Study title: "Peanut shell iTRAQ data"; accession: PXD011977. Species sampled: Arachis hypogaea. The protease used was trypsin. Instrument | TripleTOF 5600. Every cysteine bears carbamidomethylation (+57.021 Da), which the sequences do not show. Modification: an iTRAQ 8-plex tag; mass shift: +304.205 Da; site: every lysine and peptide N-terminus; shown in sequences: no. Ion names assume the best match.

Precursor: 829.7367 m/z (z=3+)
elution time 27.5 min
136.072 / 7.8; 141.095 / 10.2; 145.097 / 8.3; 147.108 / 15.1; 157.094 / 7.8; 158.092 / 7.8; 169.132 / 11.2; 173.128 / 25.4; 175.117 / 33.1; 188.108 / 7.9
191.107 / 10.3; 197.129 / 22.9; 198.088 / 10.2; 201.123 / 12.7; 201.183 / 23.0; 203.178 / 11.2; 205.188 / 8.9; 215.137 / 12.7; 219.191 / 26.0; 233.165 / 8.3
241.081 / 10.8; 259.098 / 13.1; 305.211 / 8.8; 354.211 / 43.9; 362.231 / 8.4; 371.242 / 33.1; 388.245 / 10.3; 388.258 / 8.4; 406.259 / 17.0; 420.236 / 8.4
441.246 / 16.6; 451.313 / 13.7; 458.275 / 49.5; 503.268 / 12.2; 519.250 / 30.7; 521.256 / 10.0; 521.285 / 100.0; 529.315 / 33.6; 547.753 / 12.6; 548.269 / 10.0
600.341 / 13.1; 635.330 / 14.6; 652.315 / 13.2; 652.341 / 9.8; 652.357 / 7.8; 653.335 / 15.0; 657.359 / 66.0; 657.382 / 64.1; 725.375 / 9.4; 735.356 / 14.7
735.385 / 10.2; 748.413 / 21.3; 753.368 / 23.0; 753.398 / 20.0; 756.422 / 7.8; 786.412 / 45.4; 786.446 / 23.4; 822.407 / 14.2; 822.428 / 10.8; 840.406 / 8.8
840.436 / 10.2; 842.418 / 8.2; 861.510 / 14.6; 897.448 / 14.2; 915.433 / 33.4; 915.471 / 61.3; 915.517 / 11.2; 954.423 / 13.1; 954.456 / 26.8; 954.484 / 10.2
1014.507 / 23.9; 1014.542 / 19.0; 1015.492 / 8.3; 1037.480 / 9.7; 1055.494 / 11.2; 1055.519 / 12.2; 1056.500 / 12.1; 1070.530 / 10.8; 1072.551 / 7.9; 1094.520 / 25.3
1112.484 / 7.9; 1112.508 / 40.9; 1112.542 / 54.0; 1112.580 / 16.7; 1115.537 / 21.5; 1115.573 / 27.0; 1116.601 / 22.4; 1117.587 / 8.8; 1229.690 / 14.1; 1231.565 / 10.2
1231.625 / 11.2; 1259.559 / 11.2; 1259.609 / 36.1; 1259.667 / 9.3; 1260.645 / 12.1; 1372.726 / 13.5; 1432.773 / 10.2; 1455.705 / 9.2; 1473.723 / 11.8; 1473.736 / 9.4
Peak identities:
* 175.12 = y1
* 371.24 = y3
* 458.28 = y4
* 529.32 = y5
* 600.34 = y6
* 657.36 = y7
* 786.41 = y8
* 915.47 = y9
* 1014.51 = y10
* 1115.57 = y11
* 406.26 = b1
* 521.29 = b2
* 753.37 = b4
* 840.41 = b5
* 954.46 = b6
* 1055.49 = b7
* 1112.51 = b8
* 1259.61 = b9
* 1473.72 = b11
* 158.09 = y1-NH3
* 354.21 = y3-NH3
* 441.25 = y4-NH3
* 897.45 = y9-H2O
* 503.27 = b2-H2O
* 735.36 = b4-H2O
* 822.41 = b5-H2O
* 1037.48 = b7-H2O
* 1094.52 = b8-H2O
* 1455.71 = b11-H2O
* 725.38 = a4
* 169.13 = internal-PV-CO
* 173.13 = internal-TV-CO
* 197.13 = internal-PV
* 201.12 = internal-TV
* 215.14 = internal-IT
* 305.21 = tag ion
* 1056.50 = b7 M+1
Best match: TDMTSNTGFITVEEGAASPVR
Certainty: 0.99
PTMs: only the fixed ones | Chemical formula: C98[13C]7H171N28[15N]O38S | Explained intensity: 51% | Protein match: (+)-neomenthol dehydrogenase (Ahy_A02g009446, A0A445EH43)